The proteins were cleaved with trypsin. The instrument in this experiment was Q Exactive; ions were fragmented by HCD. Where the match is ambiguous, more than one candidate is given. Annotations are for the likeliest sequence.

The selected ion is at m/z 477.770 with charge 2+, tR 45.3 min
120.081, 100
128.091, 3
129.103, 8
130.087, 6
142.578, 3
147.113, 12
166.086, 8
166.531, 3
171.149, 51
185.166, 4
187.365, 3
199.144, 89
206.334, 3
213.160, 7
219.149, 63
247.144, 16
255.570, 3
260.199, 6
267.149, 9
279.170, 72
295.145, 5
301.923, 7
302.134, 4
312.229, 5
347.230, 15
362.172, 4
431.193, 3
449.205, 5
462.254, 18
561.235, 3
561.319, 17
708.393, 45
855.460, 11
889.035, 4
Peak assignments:
ion	m/z
Imm-F	120.081
y1-H2O+	129.103
y1-NH3+	130.087
y1+	147.113
a2+	219.149
b2+	247.144
y2+	260.199
FF-CO internal	267.149
FF internal	295.145
VDS internal	302.134
y3+	347.230
FVD internal	362.172
FVDS internal	449.205
y4+	462.254
y5+	561.319
y6+	708.393
y7+	855.460
Peptide: VFFVDSLK [very strong]
Modifications: none; Elemental formula: C47H71N9O12; Calculated mass: 953.5222 Da; Share of listed intensity explained: 56%; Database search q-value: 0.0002